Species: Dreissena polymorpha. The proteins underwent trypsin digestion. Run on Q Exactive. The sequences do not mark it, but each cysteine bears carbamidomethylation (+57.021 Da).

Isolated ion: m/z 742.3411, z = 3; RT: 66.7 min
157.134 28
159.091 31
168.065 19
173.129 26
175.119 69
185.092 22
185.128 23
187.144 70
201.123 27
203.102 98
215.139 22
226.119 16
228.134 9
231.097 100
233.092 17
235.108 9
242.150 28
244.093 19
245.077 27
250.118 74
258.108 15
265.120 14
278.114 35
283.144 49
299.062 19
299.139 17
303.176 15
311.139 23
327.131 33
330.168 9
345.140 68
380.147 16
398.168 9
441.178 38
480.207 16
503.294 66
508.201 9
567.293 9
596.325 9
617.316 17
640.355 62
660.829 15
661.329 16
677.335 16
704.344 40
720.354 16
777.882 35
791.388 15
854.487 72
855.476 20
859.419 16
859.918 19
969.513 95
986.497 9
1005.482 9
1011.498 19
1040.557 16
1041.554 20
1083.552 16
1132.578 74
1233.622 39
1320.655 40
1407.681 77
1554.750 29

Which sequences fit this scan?
TENYYFSSTYDITHSLQR (0.99)

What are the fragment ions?
175.119 [y1], 303.176 [y2], 503.294 [y4], 640.355 [y5], 854.487 [y7], 969.513 [y8], 1132.578 [y9], 1233.622 [y10], 617.316 [y10++], 1320.655 [y11], 660.829 [y11++], 1407.681 [y12], 704.344 [y12++], 1554.750 [y13], 777.882 [y13++], 859.419 [y14++], 231.097 [b2], 345.140 [b3], 508.201 [b4], 327.131 [b3-H2O], 203.102 [a2], 480.207 [a4], 173.129 [internal SL-CO], 187.144 [internal IT-CO], 201.123 [internal SL], 215.139 [internal IT], 235.108 [internal FS], 242.150 [internal LQ], 244.093 [internal EN], 250.118 [internal NY-CO], 265.120 [internal TY], 278.114 [internal NY], 283.144 [internal YF-CO], 311.139 [internal YF], 330.168 [internal DIT], 380.147 [internal TYD], 398.168 [internal YFS], 441.178 [internal NYY], 661.329 [y11++ iso1], 859.918 [y14++ iso1]

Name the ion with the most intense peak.
The m/z 231.097 peak is b2, meaning the first 2 residues (TE), charge 1+.

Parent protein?
Phosphatidylinositol-3-phosphatase SAC1 (DPMN_170007, A0A9D4DXT4), residues 127 to 144.

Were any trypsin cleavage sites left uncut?
Zero.